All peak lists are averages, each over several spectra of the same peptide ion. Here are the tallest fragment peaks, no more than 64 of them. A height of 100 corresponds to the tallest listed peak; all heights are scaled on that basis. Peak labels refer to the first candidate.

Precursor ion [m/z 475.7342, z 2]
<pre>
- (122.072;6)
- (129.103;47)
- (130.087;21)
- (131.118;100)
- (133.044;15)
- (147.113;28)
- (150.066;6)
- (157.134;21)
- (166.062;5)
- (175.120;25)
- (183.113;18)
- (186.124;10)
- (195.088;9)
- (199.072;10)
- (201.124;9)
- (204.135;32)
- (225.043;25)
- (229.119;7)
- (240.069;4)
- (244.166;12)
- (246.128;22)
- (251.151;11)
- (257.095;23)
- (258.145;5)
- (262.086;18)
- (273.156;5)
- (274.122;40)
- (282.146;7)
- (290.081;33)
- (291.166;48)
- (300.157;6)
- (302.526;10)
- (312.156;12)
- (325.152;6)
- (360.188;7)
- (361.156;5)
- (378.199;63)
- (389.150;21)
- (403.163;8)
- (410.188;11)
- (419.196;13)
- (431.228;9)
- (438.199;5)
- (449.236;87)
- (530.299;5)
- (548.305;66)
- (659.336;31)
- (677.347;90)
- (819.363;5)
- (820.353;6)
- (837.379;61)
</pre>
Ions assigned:
m/z 677.35: y7
m/z 449.24: y5
m/z 548.31: y6
m/z 378.20: y4
m/z 837.38: y8
m/z 291.17: y3
m/z 129.10: y1-H2O
m/z 274.12: b2
m/z 290.08: int(C(+57.02)E)
m/z 204.14: y2
m/z 659.34: y7-H2O
m/z 147.11: y1
m/z 246.13: a2
m/z 389.15: int(C(+57.02)EV)
m/z 130.09: y1-NH3
m/z 262.09: int(C(+57.02)E-CO)
m/z 133.04: immonium C(cam)
m/z 419.20: y8²⁺
m/z 410.19: y8-H2O²⁺
m/z 186.12: y2-H2O
m/z 201.12: int(EV-CO)
m/z 431.23: y5-H2O
m/z 403.16: b3
m/z 229.12: int(EV)
m/z 360.19: y4-H2O
m/z 282.15: int(EVA-H2O)
m/z 300.16: int(EVA)
m/z 820.35: y8-NH3
m/z 530.30: y6-H2O
m/z 819.36: y8-H2O
m/z 273.16: y3-H2O
m/z 258.15: int(VAS)
Candidate: LC(+57.02)EVASSGK, 99%
Chemical formula: C38H67N11O15S | Monoisotopic mass: 949.4539 Da | From protein: Aldehyde dehydrogenase B (aldB, P37685) | Species: Escherichia coli

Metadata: Organism(s): Escherichia coli. Fragment ions were generated by HCD.